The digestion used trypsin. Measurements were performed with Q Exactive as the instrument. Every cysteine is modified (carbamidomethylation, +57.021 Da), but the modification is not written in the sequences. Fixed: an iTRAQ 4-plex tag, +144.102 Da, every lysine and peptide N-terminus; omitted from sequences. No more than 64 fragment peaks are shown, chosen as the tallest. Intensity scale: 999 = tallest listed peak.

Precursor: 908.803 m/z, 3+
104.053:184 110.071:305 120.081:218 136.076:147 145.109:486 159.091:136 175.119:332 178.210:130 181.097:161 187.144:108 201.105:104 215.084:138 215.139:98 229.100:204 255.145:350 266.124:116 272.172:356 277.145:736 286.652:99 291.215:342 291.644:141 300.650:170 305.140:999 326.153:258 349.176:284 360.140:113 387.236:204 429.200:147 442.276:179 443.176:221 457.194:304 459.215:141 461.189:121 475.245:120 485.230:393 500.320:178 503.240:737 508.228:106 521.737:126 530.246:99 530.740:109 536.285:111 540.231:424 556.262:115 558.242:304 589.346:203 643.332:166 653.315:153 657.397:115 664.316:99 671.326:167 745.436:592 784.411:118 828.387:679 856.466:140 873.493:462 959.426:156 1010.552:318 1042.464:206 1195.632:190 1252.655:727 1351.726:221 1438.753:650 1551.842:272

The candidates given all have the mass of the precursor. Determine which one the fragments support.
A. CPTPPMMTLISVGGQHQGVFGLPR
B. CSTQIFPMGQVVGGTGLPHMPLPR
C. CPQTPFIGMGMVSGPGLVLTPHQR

A = CPTPPMMTLISVGGQHQGVFGLPR. b and y ions with a match: 16 for A, 3 for B and 3 for C.

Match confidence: 99%
Ions assigned: 175.119 (y1); 272.172 (y2); 442.276 (y4); 589.346 (y5); 745.436 (y7); 873.493 (y8); 1010.552 (y9); 1195.632 (y11); 1252.655 (y12); 1351.726 (y13); 1438.753 (y14); 1551.842 (y15); 305.140 (b1); 503.240 (b3); 828.387 (b6); 959.426 (b7); 255.145 (y2-NH3); 856.466 (y8-NH3); 485.230 (b3-H2O); 1042.464 (b8-H2O); 277.145 (a1); 475.245 (a3); 187.144 (internal-TL-CO); 201.105 (internal-PM-CO); 215.139 (internal-TL); 229.100 (internal-PM); 266.124 (internal-QH); 326.153 (internal-PPM); 360.140 (internal-PMM); 457.194 (internal-PPMM); 461.189 (internal-PMMT); 558.242 (internal-PPMMT); 671.326 (internal-PPMMTL); 104.053 (M immonium); 110.071 (H immonium); 120.081 (F immonium); 145.109 (tag ion)